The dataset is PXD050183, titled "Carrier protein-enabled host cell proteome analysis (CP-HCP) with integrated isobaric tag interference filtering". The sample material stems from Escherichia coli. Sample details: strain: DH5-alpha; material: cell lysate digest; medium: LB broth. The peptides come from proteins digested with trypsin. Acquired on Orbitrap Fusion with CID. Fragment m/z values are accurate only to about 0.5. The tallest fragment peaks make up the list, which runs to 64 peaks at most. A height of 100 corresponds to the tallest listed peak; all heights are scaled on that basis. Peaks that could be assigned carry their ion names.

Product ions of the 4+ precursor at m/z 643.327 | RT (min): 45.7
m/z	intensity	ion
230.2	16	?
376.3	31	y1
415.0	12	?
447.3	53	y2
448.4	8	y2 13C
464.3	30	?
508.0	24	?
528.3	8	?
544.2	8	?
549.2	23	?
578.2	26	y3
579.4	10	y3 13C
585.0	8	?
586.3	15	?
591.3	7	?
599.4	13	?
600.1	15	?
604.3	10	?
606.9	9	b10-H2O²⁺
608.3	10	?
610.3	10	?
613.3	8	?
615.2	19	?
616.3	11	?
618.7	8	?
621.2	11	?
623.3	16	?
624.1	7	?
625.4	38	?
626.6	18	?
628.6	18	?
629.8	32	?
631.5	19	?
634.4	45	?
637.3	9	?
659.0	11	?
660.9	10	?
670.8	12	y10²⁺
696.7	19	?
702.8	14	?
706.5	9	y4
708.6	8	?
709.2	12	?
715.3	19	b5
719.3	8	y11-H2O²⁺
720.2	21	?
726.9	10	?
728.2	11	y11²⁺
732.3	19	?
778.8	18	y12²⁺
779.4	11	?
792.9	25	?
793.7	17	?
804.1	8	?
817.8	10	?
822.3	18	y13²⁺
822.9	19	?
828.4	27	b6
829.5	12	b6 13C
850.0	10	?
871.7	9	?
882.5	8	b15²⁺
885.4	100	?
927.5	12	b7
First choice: [TMT6plex]-TDTPAIVSTDADEMSTQMAK[TMT6plex]
Estimated confidence: 0.99
Intensity explained: 27%
Backbone bonds with an ion: 11 of 19
Organism: Escherichia coli
Residues the ladder does not order: T1-A5, A11-S15